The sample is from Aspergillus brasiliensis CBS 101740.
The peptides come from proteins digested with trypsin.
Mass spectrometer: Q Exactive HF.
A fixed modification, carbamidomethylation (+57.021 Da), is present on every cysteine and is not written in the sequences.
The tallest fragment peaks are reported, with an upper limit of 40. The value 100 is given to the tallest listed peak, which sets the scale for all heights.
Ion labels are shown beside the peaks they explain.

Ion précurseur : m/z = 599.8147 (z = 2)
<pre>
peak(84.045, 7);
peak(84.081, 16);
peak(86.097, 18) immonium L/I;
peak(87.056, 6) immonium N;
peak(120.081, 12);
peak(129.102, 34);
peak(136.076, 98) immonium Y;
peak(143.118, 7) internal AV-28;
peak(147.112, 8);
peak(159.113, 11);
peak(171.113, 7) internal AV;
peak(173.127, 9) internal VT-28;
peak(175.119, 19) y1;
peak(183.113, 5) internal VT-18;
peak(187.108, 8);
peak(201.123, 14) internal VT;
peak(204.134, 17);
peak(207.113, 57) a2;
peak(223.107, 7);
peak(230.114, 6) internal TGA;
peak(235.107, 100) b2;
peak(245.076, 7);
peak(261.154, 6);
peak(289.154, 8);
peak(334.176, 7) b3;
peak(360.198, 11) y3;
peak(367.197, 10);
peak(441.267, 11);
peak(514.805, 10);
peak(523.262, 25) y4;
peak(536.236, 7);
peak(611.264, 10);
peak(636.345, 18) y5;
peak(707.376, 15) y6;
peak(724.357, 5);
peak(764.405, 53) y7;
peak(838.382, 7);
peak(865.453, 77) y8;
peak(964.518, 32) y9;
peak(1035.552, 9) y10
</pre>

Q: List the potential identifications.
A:
1) YAVTGALYANR, 99%

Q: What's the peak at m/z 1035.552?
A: The ion observed at m/z 1035.552 is y10. It represents the last 10 residues (AVTGALYANR), charge 1+.

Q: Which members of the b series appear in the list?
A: b2 and b3.